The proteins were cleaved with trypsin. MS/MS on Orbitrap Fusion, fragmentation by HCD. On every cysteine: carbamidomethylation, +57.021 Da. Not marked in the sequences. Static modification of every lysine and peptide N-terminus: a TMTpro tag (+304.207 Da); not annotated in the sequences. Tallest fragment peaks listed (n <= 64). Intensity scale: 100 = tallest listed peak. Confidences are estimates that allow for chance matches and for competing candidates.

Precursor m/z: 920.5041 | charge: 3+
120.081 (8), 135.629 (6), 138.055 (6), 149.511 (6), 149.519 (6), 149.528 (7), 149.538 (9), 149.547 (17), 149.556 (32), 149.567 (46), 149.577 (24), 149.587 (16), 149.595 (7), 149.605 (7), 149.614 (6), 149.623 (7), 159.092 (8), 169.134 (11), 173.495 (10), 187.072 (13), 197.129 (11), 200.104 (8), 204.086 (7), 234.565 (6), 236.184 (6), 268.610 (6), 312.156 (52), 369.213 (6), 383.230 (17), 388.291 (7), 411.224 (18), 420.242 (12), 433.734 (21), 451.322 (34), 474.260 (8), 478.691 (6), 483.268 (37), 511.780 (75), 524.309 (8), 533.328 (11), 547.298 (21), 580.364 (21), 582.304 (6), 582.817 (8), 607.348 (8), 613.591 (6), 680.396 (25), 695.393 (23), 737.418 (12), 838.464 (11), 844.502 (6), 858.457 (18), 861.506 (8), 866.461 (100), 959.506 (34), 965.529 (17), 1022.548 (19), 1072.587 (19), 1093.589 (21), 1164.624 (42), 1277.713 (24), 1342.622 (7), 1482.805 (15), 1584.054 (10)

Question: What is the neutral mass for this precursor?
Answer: 2758.490 Da, the result of (m/z minus 1.00728) times 3.

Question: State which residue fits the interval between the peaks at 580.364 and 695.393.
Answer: Peak-to-peak difference 115.029; matches aspartate (D), residue mass 115.027.

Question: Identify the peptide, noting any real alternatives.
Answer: DLFGEVGAALPVDVLTYDEK - 99%

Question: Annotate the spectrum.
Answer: 451.322 y1, 580.364 y2, 695.393 y3, 858.457 y4, 959.506 y5, 1072.587 y6, 1482.805 y10, 420.242 b1, 533.328 b2, 680.396 b3, 737.418 b4, 866.461 b5, 965.529 b6, 1022.548 b7, 1093.589 b8, 1164.624 b9, 1277.713 b10, 838.464 a5, 169.134 int. PV-CO, 187.072 int. GE, 197.129 int. PV, 200.104 int. GAA, 312.156 int. PVD, 411.224 int. PVDV, 524.309 int. PVDVL, 120.081 immonium F